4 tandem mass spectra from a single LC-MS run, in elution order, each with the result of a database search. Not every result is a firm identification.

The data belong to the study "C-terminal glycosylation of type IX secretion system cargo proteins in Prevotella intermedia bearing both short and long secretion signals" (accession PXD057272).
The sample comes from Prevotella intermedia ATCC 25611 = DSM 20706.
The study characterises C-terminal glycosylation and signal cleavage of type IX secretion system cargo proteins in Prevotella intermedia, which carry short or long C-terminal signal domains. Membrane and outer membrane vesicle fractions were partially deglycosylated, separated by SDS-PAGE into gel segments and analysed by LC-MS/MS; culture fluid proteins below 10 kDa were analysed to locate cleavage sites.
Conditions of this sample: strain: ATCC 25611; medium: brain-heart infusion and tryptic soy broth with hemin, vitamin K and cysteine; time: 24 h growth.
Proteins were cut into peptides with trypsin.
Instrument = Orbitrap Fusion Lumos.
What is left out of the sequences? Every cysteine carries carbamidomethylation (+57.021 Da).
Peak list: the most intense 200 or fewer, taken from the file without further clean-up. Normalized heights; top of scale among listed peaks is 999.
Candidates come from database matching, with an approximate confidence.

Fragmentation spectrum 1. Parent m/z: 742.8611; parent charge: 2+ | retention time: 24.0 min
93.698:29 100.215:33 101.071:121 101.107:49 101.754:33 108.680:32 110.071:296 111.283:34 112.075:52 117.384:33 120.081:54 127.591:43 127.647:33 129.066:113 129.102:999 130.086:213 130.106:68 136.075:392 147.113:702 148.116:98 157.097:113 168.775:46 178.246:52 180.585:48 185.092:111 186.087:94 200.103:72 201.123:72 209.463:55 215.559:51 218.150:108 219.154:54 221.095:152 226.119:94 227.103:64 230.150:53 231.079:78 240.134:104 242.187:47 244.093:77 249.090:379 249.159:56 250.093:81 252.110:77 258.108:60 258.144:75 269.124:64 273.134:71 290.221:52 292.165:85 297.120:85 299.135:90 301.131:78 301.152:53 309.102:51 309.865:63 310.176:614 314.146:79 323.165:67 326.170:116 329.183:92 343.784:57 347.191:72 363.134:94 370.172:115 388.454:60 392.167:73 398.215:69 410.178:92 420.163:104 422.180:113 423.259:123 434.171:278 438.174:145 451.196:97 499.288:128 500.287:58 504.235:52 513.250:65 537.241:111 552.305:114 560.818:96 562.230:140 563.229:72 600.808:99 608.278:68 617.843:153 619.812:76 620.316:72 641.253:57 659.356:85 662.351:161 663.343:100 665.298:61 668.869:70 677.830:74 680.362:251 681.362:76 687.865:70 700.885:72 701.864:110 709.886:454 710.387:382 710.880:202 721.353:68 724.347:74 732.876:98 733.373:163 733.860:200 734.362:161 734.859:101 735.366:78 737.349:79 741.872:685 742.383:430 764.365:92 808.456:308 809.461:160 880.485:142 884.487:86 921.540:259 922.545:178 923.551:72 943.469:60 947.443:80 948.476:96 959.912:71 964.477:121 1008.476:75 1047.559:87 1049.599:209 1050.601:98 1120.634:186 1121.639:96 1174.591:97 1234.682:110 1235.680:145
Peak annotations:
147.113 y1
347.191 y3
721.353 y6
948.476 y8
1047.559 y9
438.174 b4
537.241 b5
665.298 b6
764.365 b7
129.102 y1-H2O
130.086 y1-NH3
258.144 y2-H2O
329.183 y3-H2O
884.487 y8-CH4SO
420.163 b4-H2O
504.235 b9-NH3^2
410.178 a4
733.860 parent-H2O^2
101.071 Imm-Q
101.107 Imm-K
110.071 Imm-H
130.106 y1-H2O M+1
148.116 y1 M+1
734.362 parent-H2O^2 M+1
734.859 parent-H2O^2 M+2
735.366 parent-H2O^2 M+3
Top hit: [Acetyl]-SGNHVQVIM[Oxidation]NAEK (low, 60%); else anything else (low, 40%)
Neutral mass: 1483.708 Da

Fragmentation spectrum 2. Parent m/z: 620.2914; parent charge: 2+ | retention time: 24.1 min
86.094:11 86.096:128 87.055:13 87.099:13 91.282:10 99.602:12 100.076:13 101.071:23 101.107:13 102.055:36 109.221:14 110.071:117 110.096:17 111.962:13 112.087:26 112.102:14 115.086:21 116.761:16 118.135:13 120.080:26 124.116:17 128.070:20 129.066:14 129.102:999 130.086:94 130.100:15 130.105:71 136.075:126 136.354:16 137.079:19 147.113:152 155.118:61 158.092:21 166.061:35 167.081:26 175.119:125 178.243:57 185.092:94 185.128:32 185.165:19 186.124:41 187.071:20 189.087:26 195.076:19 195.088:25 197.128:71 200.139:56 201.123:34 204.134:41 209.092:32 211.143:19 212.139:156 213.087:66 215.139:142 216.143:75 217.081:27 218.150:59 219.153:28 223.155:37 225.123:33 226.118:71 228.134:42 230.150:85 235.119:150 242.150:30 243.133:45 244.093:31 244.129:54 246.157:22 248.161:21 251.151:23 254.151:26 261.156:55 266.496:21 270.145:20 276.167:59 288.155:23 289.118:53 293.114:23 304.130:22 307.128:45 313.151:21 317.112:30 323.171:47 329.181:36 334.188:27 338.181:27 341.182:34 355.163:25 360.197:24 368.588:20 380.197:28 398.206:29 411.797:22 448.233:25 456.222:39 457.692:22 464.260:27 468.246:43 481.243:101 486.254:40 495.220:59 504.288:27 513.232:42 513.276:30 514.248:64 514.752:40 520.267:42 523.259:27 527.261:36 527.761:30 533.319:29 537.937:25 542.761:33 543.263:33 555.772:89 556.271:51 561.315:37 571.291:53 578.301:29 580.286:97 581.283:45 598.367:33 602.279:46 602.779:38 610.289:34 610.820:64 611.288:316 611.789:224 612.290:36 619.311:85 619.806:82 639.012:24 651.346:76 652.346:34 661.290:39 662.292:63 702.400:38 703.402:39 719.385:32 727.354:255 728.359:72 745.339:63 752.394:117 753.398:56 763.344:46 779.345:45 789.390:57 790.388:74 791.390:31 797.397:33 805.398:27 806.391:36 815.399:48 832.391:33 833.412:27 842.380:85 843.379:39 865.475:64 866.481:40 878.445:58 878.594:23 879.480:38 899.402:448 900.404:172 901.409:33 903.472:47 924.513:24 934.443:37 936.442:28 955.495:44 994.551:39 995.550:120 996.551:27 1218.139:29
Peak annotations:
175.119 y1
246.157 y2
360.197 y3
523.259 y4
580.286 y5
727.354 y6
842.380 y7
899.402 y8
514.248 y9^2
542.761 y10^2
213.087 b2
341.182 b3
398.206 b4
513.232 b5
158.092 y1-NH3
195.076 b2-H2O
323.171 b3-H2O
380.197 b4-H2O
495.220 b5-H2O
128.070 a1
185.092 a2
611.288 parent-H2O^2
87.055 Imm-N
101.107 Imm-K
102.055 Imm-E
112.087 Imm-R-NH3
120.080 Imm-F
136.075 Imm-Y
137.079 Imm-Y M+1
514.752 y9^2 M+1
543.263 y10^2 M+1
581.283 y5 M+1
611.789 parent-H2O^2 M+1
612.290 parent-H2O^2 M+2
728.359 y6 M+1
843.379 y7 M+1
900.404 y8 M+1
901.409 y8 M+2
Top hit: [Delta:H(2)C(2)]-EGKGDFGYNAR (moderate, 70%); else anything else (very low, 30%)
Neutral mass: 1238.568 Da

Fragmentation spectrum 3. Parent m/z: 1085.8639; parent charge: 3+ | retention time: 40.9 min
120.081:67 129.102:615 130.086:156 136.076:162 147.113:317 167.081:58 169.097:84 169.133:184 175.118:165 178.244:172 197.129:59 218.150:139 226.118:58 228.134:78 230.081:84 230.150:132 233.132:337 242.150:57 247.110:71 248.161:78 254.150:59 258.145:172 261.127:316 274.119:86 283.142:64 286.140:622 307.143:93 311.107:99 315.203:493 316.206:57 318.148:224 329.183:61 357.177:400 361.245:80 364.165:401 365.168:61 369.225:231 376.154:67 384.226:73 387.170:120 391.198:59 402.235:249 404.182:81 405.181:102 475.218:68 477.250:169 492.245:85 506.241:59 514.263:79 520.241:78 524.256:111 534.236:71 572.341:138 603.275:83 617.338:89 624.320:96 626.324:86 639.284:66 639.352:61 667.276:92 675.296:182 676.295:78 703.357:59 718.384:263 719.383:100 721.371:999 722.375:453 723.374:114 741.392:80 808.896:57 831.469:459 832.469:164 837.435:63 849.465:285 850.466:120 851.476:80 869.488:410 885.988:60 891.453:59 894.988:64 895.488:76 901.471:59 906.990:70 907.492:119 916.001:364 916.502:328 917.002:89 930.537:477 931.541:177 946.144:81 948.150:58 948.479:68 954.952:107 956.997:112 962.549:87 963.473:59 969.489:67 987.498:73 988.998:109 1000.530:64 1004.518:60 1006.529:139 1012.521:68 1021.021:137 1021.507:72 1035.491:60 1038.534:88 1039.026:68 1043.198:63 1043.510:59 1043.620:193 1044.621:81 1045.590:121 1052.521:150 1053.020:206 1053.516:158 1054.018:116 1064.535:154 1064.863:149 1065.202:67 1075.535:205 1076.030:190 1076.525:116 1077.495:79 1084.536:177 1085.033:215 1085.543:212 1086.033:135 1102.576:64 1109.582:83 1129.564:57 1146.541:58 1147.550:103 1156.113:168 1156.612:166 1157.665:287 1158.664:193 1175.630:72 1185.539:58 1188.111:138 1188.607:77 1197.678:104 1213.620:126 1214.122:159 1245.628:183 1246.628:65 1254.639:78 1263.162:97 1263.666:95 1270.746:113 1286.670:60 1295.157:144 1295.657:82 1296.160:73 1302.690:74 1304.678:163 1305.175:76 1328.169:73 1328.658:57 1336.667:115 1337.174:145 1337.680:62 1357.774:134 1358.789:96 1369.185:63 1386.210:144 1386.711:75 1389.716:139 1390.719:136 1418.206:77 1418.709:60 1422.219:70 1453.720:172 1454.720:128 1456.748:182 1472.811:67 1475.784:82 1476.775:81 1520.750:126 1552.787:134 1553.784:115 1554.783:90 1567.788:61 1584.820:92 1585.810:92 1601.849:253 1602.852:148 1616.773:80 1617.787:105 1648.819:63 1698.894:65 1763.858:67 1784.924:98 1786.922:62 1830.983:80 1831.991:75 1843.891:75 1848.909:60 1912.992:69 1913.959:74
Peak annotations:
147.113 y1
218.150 y2
315.203 y3
402.235 y4
572.341 y6
1520.750 y14
1648.819 y15
988.998 y18^2
1038.534 y19^2
1102.576 y20^2
1188.111 y22^2
1245.628 y23^2
1295.157 y24^2
286.140 b3
357.177 b4
520.241 b5
667.276 b6
129.102 y1-H2O
130.086 y1-NH3
384.226 y4-H2O
603.275 b6-CH4SO
258.145 a3
329.183 a4
492.245 a5
639.284 a6
1064.535 parent-CH4SO^3
242.150 internal-GLA
136.076 Imm-Y
316.206 y3 M+1
1039.026 y19^2 M+1
1064.863 parent-CH4SO^3 M+1
1065.202 parent-CH4SO^3 M+2
1188.607 y22^2 M+1
1295.657 y24^2 M+1
1296.160 y24^2 M+2
Top hit: DGLAYM[Oxidation]VDGNKVQSLQGSDM[Dioxidation]ARWLGLSPAK (very low, 25%); else DGLAYM[Oxidation]VDGNKVQSLQGSDMARW[Dioxidation]LGLSPAK (very low, 15%); else anything else (low, 60%)
Too few site-determining ions to place the modification firmly.
Neutral mass: 3254.570 Da

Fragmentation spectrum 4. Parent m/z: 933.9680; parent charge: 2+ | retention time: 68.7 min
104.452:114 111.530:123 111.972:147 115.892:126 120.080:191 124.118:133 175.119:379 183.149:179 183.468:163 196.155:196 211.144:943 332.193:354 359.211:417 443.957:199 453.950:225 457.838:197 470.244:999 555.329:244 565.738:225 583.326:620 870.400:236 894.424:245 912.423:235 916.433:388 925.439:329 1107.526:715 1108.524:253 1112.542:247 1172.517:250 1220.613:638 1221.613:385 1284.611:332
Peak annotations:
175.119 y1
912.423 y8
1284.611 y11
211.144 b2
470.244 b4
583.326 b5
1107.526 y10-CH4SO
1220.613 y11-CH4SO
183.149 a2
555.329 a5
1108.524 y10-CH4SO M+1
1221.613 y11-CH4SO M+1
Top hit: [Delta:H(2)C(2)]-LAMQIIQMAGM[Oxidation]YLGER (very low, 35%); else anything else (moderate, 65%)
Neutral mass: 1865.921 Da